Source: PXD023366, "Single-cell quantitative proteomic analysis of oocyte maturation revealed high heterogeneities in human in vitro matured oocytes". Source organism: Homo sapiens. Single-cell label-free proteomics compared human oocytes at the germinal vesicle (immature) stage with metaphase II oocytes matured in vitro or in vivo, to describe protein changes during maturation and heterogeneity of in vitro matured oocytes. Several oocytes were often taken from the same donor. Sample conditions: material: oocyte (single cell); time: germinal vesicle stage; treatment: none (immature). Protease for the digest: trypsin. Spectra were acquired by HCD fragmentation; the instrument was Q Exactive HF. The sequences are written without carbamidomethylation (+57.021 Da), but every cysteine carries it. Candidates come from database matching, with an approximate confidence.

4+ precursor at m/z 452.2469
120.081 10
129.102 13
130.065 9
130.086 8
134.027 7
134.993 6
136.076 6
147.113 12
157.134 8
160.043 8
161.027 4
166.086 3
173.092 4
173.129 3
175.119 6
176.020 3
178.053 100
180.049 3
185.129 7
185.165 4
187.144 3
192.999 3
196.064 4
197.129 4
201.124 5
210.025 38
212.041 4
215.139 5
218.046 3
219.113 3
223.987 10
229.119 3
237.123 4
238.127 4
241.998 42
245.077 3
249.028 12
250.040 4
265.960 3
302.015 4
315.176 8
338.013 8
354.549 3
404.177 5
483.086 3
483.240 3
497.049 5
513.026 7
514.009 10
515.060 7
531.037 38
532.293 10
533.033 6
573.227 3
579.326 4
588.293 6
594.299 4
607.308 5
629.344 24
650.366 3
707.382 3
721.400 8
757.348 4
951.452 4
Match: IATGHNIIDELPPCKK
Estimated confidence: probable, 90%
Lower-ranked matches: -
Modified residues: only the fixed ones
Elemental formula: C79H132N22O24S
Precursor mass error: +4.4 ppm
Explained intensity: 17%
Cleavages seen: 6 of 15
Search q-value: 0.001
Protein match: Synaptophysin-like protein 1 (SYPL1, Q16563)
Taxon: Homo sapiens
Precursor neutral mass: 1804.958 Da
Stretches of unproven order: I1-A2, T3-N6, I8-L11, P13-K15
Annotated peaks: 147.113 is y1 | 532.293 is y4 | 629.344 is y5 | 315.176 is y5++ | 185.129 is b2 | 594.299 is b6 | 707.382 is b7 | 129.102 is y1-H2O | 130.086 is y1-NH3 | 157.134 is a2